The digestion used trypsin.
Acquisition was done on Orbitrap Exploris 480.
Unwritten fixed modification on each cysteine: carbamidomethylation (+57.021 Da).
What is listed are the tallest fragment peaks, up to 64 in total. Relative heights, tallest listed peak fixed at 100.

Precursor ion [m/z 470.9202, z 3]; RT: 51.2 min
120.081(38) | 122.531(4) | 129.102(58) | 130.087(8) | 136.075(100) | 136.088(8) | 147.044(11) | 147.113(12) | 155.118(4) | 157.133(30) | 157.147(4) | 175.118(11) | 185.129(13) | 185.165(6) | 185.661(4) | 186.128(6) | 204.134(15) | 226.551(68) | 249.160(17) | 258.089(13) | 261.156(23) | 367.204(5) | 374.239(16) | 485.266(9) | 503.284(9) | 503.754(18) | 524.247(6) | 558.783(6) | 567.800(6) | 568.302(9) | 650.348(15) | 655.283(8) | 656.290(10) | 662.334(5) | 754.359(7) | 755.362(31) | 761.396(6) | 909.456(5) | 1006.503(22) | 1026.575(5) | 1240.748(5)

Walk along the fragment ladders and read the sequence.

For precursor m/z 470.9202 and charge 3+: neutral mass 1409.739 Da.

The y-ion series, read from the C-terminus, with a start of 19.018 (water plus a proton):
y1 147.113: +128.095 = K
y2 204.134: +57.021 = G
y3 261.156: +57.022 = G
y4 374.239: +113.083 = L/I
y5 503.284: +129.045 = E
y6 650.348: +147.064 = F
y8 909.456: +259.108 = a gap that could be C(+57.02) + V, or M + Q
y9 1006.503: +97.047 = P
Taking the last y ion from MH+ leaves 404.24 = residues left unassigned

b-ion series, N-terminus onward, starting at 1.007 (a proton):
b? 662.334: +661.327 = residues left unassigned
b? 761.396: +99.062 = V

Between the cleavages of b 662.334 and y 909.456, by the precursor mass: 160.04 = C(+57.02)

What the steps support is [gap 404.24]PCVFELGGK; they leave the rest open. Any L could be I.

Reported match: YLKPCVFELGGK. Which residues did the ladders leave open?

404.24 Da is YLK, whose residues add up to 404.242.
Total: 1409.738 Da calculated, 1409.739 Da from the precursor.

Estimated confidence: 99%
Fragment assignments: 136.075 is imm. Y; 129.102 is y1-H2O; 120.081 is imm. F; 261.156 is y3; 1006.503 is y9; 503.754 is y9²⁺; 249.160 is a2; 374.239 is y4; 650.348 is y6; 204.134 is y2; 258.089 is internal-PC; 147.113 is y1; 503.284 is y5; 485.266 is y5-H2O; 568.302 is y10²⁺ M+1; 130.087 is y1-NH3; 567.800 is y10²⁺; 761.396 is b6; 909.456 is y8; 662.334 is b5